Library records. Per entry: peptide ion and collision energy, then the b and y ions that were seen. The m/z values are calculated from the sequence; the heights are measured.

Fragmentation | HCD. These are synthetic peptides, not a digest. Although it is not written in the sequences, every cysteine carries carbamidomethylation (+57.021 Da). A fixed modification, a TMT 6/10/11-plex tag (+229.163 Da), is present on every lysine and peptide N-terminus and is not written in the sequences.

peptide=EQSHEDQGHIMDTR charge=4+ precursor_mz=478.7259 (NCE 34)
1140.512; 40 [b8] / 955.432; 30 [b6] / 840.405; 20 [b5] / 829.398; 20 [y7] / 772.377; 20 [y6]
711.362; 50 [b4] / 669.796; 20 [y11++] / 639.289; 230 [b9++] / 635.318; 280 [y5] / 601.267; 60 [y10++]
574.303; 210 [b3] / 570.760; 500 [b8++] / 546.246; 190 [b12+++] / 542.249; 130 [b7++] / 536.746; 40 [y9++]
522.234; 460 [y4] / 487.271; 100 [b2] / 479.232; 370 [y8++] / 478.220; 230 [b6++] / 475.877; 10 [y12+++]
464.223; 60 [b10+++] / 446.867; 30 [y11+++] / 426.528; 160 [b9+++] / 420.706; 130 [b5++] / 415.203; 10 [y7++]
391.194; 130 [y3] / 386.692; 40 [y6++] / 359.213; 50 [b1] / 356.185; 110 [b4++] / 318.163; 20 [y5++]
276.167; 999 [y2] / 175.119; 90 [y1]

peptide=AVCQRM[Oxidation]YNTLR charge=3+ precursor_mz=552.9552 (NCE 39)
813.392; 30 [y6] / 741.873; 20 [b10++] / 688.365; 140 [b4] / 685.331; 100 [b9++] / 666.357; 230 [y5]
634.807; 90 [b8++] / 577.786; 30 [b7++] / 560.306; 290 [b3] / 503.294; 240 [y4] / 422.737; 280 [b5++]
400.276; 460 [b2] / 389.251; 160 [y3] / 301.207; 200 [b1] / 288.203; 120 [y2] / 175.119; 999 [y1]

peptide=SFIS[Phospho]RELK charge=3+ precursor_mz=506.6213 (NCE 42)
618.402; 340 [y3] / 577.355; 150 [b3] / 489.360; 529 [y2] / 464.271; 549 [b2] / 387.755; 110 [y4++]
376.276; 999 [y1] / 317.202; 300 [b1] / 245.184; 40 [y2++]

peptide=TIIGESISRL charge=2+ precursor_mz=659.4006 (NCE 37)
1030.598; 190 [b8] / 987.583; 200 [y9] / 943.566; 220 [b7] / 874.499; 260 [y8] / 830.482; 500 [b6]
761.415; 450 [y7] / 743.450; 410 [b5] / 614.407; 260 [b4] / 593.853; 170 [b9++] / 575.351; 440 [y5]
557.386; 460 [b3] / 444.302; 819 [b2] / 375.235; 110 [y3] / 331.218; 999 [b1] / 288.203; 120 [y2]
132.102; 240 [y1]

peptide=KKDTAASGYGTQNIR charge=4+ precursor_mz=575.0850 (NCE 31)
1238.612; 222 [y12] / 995.490; 222 [y9] / 908.458; 222 [y8] / 833.990; 222 [b10++] / 805.479; 111 [b9++]
723.948; 444 [b8++] / 695.437; 222 [b7++] / 688.374; 888 [y6] / 651.921; 333 [b6++] / 590.012; 222 [b11+++]
556.329; 555 [b10+++] / 537.322; 444 [b9+++] / 530.305; 333 [y4] / 482.968; 555 [b8+++] / 463.960; 333 [b7+++]
434.950; 555 [b6+++] / 411.271; 333 [b5+++] / 387.592; 111 [b4+++] / 353.909; 999 [b3+++]

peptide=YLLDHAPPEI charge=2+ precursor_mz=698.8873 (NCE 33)
942.525; 380 [b6] / 871.488; 310 [b5] / 734.429; 280 [b4] / 633.340; 40 [b9++] / 619.402; 40 [b3]
526.287; 30 [y5] / 520.292; 60 [b7++] / 506.318; 50 [b2] / 471.766; 150 [b6++] / 455.250; 999 [y4]
436.247; 170 [b5++] / 393.234; 30 [b1] / 358.197; 170 [y3]

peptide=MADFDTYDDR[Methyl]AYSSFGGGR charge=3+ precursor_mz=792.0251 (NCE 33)
1303.535; 70 [b9] / 1188.508; 210 [b8] / 1014.946; 140 [b15++] / 1007.432; 50 [y18++] / 971.914; 20 [y17++]
941.412; 30 [b14++] / 914.400; 110 [y16++] / 910.418; 70 [b6] / 901.416; 120 [y9] / 897.896; 20 [b13++]
840.866; 20 [y15++] / 830.379; 100 [y8] / 809.370; 340 [b5] / 783.353; 370 [y14++] / 737.330; 20 [b10++]
694.343; 60 [b4] / 667.316; 90 [y7] / 651.297; 20 [y12++] / 593.784; 999 [y11++] / 580.284; 50 [y6]
547.275; 300 [b3] / 536.270; 430 [y10++] / 493.252; 50 [y5] / 432.248; 70 [b2] / 361.211; 130 [b1]
346.183; 40 [y4] / 175.119; 80 [y1]